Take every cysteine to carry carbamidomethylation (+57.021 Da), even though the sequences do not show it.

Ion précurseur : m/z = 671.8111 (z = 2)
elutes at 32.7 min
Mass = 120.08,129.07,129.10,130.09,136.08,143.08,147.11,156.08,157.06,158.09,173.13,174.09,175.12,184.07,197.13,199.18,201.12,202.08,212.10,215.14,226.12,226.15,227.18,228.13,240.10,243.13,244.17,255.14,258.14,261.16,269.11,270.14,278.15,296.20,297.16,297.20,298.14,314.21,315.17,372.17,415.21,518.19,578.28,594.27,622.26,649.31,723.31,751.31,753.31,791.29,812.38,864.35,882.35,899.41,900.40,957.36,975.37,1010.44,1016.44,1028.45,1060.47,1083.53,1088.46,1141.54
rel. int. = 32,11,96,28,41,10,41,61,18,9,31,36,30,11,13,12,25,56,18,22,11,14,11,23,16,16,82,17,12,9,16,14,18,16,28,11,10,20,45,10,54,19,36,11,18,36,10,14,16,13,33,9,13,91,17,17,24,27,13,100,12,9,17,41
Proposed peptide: NSLESYAYHMK
Probability: 0.99
Could also be: none
Modified residues: none
Chemical formula: C59H87N15O19S
Mass error: +4.0 ppm
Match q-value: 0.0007
Stretches of unproven order: N1-S2
What each peak is: 147.11 = y1; 278.15 = y2; 415.21 = y3; 578.28 = y4; 649.31 = y5; 812.38 = y6; 899.41 = y7; 1028.45 = y8; 1141.54 = y9; 202.08 = b2; 315.17 = b3; 129.10 = y1-H2O; 130.09 = y1-NH3; 1010.44 = y8-H2O; 184.07 = b2-H2O; 297.16 = b3-H2O; 298.14 = b3-NH3; 174.09 = a2; 173.13 = internal SL-CO; 201.12 = internal SL; 215.14 = internal LE-CO; 243.13 = internal LE; 269.11 = internal HM; 372.17 = internal AYH; 136.08 = Imm-Y

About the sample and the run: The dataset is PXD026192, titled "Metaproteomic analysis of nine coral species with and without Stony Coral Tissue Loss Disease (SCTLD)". Recorded for this sample: organism: Meandrina meandrites; material: coral nubbin (tissue with skeleton). Digestion enzyme: trypsin. Spectrometer: Orbitrap Fusion Lumos.